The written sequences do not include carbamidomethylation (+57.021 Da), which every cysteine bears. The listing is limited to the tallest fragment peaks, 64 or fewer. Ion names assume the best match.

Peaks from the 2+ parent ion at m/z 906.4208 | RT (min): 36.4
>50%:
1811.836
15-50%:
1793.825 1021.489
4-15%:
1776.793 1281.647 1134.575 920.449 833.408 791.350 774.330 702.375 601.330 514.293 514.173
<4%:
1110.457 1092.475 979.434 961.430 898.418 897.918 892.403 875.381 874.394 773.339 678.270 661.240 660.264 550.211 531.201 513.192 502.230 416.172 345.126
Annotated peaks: 514.293 [y4]; 601.330 [y5 +S]; 702.375 [y6 +T]; 833.408 [y7 +M]; 920.449 [y8 +S]; 1021.489 [y9 +T]; 1134.575 [y10 +L]; 1281.647 [y11 +F]; 416.172 [b4]; 531.201 [b5 +D]; 678.270 [b6 +F]; 791.350 [b7 +L]; 892.403 [b8 +T]; 979.434 [b9 +S]; 1110.457 [b10 +M]; 513.192 [b5-18]; 514.173 [b5-17]; 660.264 [b6-18]; 661.240 [b6-17]; 773.339 [b7-18]; 774.330 [b7-17]; 874.394 [b8-18]; 875.381 [b8-17]; 961.430 [b9-18]; 1092.475 [b10-18]; 897.918 [precursor-17^2]; 1811.836 [precursor]
Shortlist:
#1 QTDADFLTSMTSPLER	99%
Calculated monoisotopic mass: 1810.8407 Da | Mass error: -7.5 ppm | Bond coverage: 9 of 15 | Organism: Periconia digitata | Stretches of unproven order: Q1-A4, P13-R16

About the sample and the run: organism=Periconia digitata. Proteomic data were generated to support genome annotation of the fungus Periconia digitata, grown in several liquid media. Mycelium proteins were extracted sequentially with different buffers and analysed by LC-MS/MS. Sample details: strain: Y3 (CNCM I-4278); material: mycelium. The proteins were cleaved with trypsin. These spectra were measured on timsTOF Pro.